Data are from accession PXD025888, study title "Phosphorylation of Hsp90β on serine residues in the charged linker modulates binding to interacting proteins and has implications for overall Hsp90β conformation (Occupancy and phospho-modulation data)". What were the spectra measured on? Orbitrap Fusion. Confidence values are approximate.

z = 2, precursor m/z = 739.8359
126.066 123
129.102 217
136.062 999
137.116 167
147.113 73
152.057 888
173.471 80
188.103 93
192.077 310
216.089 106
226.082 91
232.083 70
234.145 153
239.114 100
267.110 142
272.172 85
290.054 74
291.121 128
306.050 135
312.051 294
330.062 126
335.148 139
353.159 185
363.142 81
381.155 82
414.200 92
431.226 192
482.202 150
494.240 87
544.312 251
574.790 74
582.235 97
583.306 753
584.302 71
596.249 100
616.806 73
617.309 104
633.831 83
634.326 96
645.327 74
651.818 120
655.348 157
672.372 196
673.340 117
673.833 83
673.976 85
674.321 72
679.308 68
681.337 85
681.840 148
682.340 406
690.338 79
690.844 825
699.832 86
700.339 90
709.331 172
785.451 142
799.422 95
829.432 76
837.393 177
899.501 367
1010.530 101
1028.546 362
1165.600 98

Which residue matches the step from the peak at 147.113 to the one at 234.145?
The gap equals 87.032 and corresponds to serine (S), which has a residue mass of 87.032.

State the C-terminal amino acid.
Lysine, symbol K.

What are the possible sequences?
{"NTHENIQLS[Phospho]QSK": "98%"}

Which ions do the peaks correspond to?
y1-H2O: 129.102
y1: 147.113
a2: 188.103
y2: 234.145
int(TH): 239.114
int(HE): 267.110
b3-H2O: 335.148
b3: 353.159
int(HEN-H2O): 363.142
int(HEN): 381.155
y4-H3PO4: 431.226
b4: 482.202
int(HENI): 494.240
y5-H3PO4: 544.312
y10-H3PO4++: 583.306
b5: 596.249
y11-H3PO4++: 633.831
y11-H3PO4++ isotope: 634.326
y6-H3PO4: 672.372
a6: 681.337
precursor-H3PO4++: 690.844
b6: 709.331
y7-H3PO4: 785.451
b7: 837.393
y8-H3PO4: 899.501
y9-H3PO4: 1028.546
y10-H3PO4: 1165.600